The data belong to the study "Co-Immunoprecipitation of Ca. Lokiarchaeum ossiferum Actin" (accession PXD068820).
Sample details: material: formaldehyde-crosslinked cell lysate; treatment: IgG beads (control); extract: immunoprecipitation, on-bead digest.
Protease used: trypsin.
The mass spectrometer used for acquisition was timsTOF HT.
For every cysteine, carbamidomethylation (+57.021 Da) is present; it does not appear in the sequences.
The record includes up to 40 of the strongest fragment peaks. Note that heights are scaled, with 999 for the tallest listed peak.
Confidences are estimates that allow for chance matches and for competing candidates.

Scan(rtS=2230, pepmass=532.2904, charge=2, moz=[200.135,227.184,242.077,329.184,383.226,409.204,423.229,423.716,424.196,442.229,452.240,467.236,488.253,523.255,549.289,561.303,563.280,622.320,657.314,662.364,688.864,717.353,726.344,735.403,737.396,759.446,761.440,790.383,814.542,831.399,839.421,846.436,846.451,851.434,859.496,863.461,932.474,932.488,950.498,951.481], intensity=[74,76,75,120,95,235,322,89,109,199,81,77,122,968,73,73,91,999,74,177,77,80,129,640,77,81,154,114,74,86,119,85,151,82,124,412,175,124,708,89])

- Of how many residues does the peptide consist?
  Residues: 9.

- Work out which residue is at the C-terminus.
  K, lysine.

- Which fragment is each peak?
  409.204 -> y3 +DFK | 523.255 -> y4 +N | 622.320 -> y5 +V | 735.403 -> y6 +L | 863.461 -> y7 +Q | 950.498 -> y8 +S | 329.184 -> b3 +LSQ | 846.436 -> y7-NH3 | 423.229 -> y7-H2O++ | 423.716 -> y7-NH3++ | 932.488 -> y8-H2O | 467.236 -> y8-NH3++ | 442.229 -> internal-LVND

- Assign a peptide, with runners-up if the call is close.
  LSQLVNDFK (very high, 99%)

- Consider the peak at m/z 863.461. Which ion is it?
  m/z 863.461 is assigned as y7, that is, the last 7 residues (QLVNDFK), charge 1+.

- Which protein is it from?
  Acetate--CoA ligase [ADP-forming] I (NEF87_001703, A0ABY6HPG9), residues 676 to 684.

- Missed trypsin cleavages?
  No.

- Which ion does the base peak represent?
  The peak at m/z 622.320 is y5: the last 5 residues (VNDFK), charge 1+.